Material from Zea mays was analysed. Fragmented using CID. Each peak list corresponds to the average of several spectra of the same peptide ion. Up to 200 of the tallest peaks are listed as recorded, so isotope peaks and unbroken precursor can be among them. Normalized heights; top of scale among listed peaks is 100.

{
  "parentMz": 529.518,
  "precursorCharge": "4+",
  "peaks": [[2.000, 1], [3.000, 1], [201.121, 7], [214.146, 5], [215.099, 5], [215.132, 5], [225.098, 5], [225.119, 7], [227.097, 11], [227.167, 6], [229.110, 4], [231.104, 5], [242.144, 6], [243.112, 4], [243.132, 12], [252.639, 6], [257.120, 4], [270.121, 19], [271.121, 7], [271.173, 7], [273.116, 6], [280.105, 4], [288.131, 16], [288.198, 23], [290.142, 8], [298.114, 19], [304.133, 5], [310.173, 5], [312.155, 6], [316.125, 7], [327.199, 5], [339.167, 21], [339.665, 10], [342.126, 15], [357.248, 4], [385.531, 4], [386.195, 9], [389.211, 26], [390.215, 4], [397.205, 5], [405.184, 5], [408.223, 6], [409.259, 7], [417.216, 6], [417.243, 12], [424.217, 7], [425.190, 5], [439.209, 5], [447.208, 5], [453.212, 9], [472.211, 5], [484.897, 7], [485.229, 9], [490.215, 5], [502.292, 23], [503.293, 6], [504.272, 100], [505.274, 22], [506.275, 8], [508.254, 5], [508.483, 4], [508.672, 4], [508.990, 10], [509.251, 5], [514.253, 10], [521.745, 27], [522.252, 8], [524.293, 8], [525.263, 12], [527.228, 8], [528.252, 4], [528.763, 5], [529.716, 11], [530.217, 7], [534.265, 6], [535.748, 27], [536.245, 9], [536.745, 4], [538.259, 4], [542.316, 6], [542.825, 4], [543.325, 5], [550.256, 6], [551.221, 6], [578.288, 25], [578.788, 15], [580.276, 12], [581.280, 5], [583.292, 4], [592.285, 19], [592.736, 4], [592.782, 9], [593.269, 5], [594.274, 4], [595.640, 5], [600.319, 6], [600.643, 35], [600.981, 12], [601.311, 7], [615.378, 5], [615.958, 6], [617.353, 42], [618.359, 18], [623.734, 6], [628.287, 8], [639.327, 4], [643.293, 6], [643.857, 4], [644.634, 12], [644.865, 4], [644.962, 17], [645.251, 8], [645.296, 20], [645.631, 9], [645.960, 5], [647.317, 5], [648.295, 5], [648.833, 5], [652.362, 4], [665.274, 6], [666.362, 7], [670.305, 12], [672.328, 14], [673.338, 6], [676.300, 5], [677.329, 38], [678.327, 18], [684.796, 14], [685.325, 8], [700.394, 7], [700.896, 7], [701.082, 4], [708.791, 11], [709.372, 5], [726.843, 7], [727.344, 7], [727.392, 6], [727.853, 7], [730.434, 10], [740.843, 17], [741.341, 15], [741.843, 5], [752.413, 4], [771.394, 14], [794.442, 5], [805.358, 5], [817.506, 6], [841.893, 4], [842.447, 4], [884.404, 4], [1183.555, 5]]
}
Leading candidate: EWPEDKRQ[+0.9840]EWLLSELR - confident
Mods: deamidation on Q8
Elemental formula: C95H143N25O30
Species: Zea mays
Marked peaks:
y4(2+)	252.639
y2-NH3	271.173
a2	288.131
y2	288.198
b2-H2O	298.114
b2	316.125
int(PED)	342.126
y3	417.243
y4	504.272
y4 M+1	505.274
y4 M+2	506.275
b8-NH3(2+)	527.228
b8(2+)	535.748
b8(2+) M+1	536.245
b8(2+) M+2	536.745
y5-NH3	600.319
y14(3+)	600.643
y14(3+) M+1	600.981
y14(3+) M+2	601.311
y5	617.353
y5 M+1	618.359
b10-NH3(2+)	684.796
y6	730.434
b11-H2O(2+)	740.843
b11-H2O(2+) M+1	741.341
b11-H2O(2+) M+2	741.843